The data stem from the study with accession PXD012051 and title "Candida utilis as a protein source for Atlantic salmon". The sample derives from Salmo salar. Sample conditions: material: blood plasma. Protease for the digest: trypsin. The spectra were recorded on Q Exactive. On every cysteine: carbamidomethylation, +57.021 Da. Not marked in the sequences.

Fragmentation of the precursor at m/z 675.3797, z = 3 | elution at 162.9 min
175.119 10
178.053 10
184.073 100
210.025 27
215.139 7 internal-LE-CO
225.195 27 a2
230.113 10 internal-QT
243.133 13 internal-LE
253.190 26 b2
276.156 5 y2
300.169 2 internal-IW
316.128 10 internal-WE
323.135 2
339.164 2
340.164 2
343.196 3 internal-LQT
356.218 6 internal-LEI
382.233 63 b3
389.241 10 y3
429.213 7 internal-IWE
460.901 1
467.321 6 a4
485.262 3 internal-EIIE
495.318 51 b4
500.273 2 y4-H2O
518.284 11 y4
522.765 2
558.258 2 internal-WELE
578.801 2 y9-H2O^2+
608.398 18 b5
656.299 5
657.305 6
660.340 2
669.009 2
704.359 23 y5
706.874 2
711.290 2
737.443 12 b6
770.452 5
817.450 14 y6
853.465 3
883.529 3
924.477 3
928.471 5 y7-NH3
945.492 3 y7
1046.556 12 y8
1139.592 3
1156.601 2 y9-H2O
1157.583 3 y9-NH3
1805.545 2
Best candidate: [Delta:H(2)C(2)]-ILEIIELQTQIWELEK
How sure: probable
Mods: an acetaldehyde adduct on the N-terminus
Monoisotopic mass: 2023.1241 Da
Bonds covered: 12 of 15
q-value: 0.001
Organism: Salmo salar